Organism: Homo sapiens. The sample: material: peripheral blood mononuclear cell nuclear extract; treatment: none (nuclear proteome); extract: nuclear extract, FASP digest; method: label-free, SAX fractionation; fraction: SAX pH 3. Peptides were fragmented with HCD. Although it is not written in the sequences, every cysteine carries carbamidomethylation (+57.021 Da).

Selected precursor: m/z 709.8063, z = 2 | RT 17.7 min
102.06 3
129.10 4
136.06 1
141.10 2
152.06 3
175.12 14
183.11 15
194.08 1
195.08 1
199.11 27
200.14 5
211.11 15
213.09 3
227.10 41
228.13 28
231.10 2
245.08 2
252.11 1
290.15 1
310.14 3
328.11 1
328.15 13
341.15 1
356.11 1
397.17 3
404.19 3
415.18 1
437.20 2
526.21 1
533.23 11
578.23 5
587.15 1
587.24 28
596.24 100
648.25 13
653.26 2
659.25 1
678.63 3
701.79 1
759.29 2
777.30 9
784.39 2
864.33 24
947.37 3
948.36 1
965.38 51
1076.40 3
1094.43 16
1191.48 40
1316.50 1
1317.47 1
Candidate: LNPETSEDENDR
Est. probability: 0.99
Formula: C55H87N17O27
Theoretical neutral mass: 1417.5957 Da
Precursor error: +1.6 ppm
Share of listed intensity explained: 90%
Backbone bonds with an ion: 11 of 11
Protein: Myb-binding protein 1A (MYBBP1A, Q9BQG0)
Position in protein: 693-704
Organism: Homo sapiens
Observed mass: 1417.598 Da
Annotated peaks:
175.12 y1
290.15 y2
404.19 y3
533.23 y4
648.25 y5
777.30 y6
864.33 y7
965.38 y8
1094.43 y9
1191.48 y10
596.24 y10(2+)
653.26 y11(2+)
228.13 b2
759.29 y6-18
947.37 y8-18
948.36 y8-17
587.24 y10-18(2+)
211.11 b2-17
437.20 b4-17
200.14 a2
199.11 int. PE-28
213.09 int. ET-18
227.10 int. PE
231.10 int. ET
245.08 int. ED
310.14 int. PET-18
328.15 int. PET
341.15 int. NPE
415.18 int. PETS
659.25 int. PETSED
102.06 imm E